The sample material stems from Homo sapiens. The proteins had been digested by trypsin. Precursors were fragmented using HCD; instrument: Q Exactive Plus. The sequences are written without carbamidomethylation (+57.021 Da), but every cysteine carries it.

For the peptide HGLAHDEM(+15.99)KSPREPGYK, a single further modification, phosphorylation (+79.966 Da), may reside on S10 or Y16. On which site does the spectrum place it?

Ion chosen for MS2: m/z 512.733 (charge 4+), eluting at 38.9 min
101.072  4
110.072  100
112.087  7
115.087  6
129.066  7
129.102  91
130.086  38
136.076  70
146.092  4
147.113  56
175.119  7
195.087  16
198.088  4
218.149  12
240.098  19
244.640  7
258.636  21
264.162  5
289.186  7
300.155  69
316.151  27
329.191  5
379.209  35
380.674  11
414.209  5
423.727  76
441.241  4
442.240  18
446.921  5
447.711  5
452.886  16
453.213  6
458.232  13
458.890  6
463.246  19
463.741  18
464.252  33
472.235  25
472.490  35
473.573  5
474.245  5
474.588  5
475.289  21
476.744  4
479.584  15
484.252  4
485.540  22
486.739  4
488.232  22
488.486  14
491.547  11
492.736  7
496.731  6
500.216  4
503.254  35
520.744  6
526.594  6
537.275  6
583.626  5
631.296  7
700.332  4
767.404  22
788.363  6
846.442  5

Placement on S10 fits y7²⁺ at 423.727, y4 at 464.252 and y7 at 846.442; placement on Y16 does not. It sits on S10: HGLAHDEM(+15.99)KS(+79.97)PREPGYK.

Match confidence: very strong, 99%
Interpreted peaks: 110.07 -> immonium H, 129.10 -> y1-H2O, 423.73 -> y7²⁺, 136.08 -> immonium Y, 147.11 -> y1, 130.09 -> y1-NH3, 379.21 -> b4, 464.25 -> y4, 316.15 -> b6²⁺, 488.23 -> prec-H3PO4⁴⁺, 258.64 -> b5²⁺, 195.09 -> b2, 488.49 -> prec-H3PO4⁴⁺+i, 458.23 -> y8-H3PO4²⁺, 380.67 -> b7²⁺, 112.09 -> immonium R-NH3, 631.30 -> b6, 537.28 -> int PREPG, 496.73 -> prec-CH4SO⁴⁺, 846.44 -> y7